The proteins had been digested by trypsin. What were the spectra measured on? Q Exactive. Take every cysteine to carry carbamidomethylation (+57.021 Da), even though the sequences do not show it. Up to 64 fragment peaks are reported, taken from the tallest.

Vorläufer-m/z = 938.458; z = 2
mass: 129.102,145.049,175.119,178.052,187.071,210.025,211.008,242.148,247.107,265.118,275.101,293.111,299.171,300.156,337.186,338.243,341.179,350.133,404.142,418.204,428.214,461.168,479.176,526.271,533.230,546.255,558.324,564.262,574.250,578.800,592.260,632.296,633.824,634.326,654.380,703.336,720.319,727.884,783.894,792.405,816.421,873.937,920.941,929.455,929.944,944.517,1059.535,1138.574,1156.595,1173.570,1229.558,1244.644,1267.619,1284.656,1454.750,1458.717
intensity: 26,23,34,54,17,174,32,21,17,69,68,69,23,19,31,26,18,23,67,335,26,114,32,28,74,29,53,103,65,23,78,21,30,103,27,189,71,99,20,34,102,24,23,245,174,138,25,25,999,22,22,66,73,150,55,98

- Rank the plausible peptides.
  EYEGLQPDKIAVDGGER, 99%

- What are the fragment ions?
  1156.595: y11; 418.204: y4; 929.455: precursor-H2O++; 703.336: y7; 929.944: precursor-NH3++; 1284.656: y12; 944.517: y9; 461.168: b4-H2O; 564.262: a5; 816.421: y8; 727.884: y14++; 1458.717: b13; 592.260: b5; 533.230: y5; 1267.619: y12-NH3; 720.319: b6; 293.111: b2; 265.118: a2; 275.101: b2-H2O; 404.142: b3-H2O; 574.250: b5-H2O; 1454.750: y14; 792.405: y15++; 175.119: y1; 479.176: b4; 633.824: y12-H2O++; 428.214: EGLQ internal; 1059.535: y10; 1138.574: y11-H2O; 873.937: y16++; 578.800: y11++; 299.171: GLQ internal; 350.133: YEG internal; 1173.570: b10; 242.148: LQ internal; 632.296: y6; 783.894: y15-NH3++; 300.156: EGL internal; 341.179: PDK internal; 187.071: EG internal

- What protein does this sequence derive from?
  CREG-like beta-barrel domain-containing protein (AXX17_At3g22590, A0A178VLY9), residues 302 to 318 (shared; other genes: 2).

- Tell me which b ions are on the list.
  b2, b4, b5, b6, b10 and b13.

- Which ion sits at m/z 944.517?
  m/z 944.517 = y9; the last 9 residues (KIAVDGGER), charge 1+.

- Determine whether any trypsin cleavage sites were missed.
  Cleavage was missed after K9, for a total of 1.